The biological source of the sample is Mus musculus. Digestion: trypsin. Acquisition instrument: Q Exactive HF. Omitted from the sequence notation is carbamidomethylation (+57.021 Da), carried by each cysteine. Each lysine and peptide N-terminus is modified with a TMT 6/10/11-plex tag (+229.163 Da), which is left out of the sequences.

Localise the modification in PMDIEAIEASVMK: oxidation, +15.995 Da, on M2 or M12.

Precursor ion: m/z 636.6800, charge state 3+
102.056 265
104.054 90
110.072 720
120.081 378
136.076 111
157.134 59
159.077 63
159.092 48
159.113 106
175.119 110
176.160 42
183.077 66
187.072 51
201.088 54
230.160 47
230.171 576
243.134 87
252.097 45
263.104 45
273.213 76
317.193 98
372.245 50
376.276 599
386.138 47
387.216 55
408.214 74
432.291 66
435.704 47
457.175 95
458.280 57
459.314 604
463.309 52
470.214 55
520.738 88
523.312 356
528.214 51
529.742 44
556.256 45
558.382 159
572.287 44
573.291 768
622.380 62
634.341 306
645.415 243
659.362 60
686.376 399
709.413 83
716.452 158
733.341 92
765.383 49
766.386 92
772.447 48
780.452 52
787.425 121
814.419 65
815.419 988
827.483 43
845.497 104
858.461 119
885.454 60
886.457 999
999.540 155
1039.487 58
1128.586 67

The modification lies on M12, hence PMDIEAIEASVM[+15.9949]K. The signal assigned to b3 at 573.291, b5 at 815.419 and b6 at 886.457 is compatible with M12 and not with M2.

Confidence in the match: 0.99
Peak labels: b6 (886.457), b5 (815.419), b3 (573.291), y2-64 (459.314), y1 (376.276), cleaved tag (230.171), b4 (686.376), y2 (523.312), imm(E) (102.056), y4-64 (645.415), y3-64 (558.382), y5-64 (716.452), b7 (999.540), a5 (787.425), a6 (858.461), y6-64 (845.497), imm(M) (104.054), internal IE (243.134), y4 (709.413), b8 (1128.586), internal EA-18 (183.077), internal AS (159.077), y3 (622.380), internal EA (201.088), y5 (780.452)